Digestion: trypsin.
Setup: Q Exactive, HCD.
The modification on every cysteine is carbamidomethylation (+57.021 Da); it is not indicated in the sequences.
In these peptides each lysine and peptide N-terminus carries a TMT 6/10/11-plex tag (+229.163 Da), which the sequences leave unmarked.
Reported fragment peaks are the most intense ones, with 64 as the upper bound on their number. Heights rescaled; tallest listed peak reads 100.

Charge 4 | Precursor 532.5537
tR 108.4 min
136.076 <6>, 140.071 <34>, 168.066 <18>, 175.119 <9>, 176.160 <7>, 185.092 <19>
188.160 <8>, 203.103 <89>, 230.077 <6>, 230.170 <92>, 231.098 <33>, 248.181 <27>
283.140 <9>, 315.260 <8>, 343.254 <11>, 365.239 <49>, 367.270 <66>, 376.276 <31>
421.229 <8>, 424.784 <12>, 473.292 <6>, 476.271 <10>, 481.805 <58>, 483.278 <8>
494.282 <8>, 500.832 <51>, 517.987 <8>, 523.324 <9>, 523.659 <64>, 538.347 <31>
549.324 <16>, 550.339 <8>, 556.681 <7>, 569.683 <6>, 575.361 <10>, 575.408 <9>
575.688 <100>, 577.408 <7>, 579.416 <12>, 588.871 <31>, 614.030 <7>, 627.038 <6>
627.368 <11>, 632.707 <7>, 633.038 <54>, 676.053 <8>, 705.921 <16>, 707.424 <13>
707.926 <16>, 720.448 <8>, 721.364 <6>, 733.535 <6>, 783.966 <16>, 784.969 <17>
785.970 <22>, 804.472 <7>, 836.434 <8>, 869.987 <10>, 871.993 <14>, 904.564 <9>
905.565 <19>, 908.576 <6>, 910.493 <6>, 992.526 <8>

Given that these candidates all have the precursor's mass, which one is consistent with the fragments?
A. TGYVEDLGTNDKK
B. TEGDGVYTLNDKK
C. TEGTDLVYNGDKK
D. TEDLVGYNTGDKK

Answer: B

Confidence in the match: 0.99
Assignments: {"imm(Y)": 136.076, "cleaved tag": 230.170, "y2 2+": 367.270, "y1": 376.276, "y3 2+": 424.784, "y4-NH3 2+": 473.292, "y4 2+": 481.805, "y5 2+": 538.347, "y6 2+": 588.871, "y2": 733.535}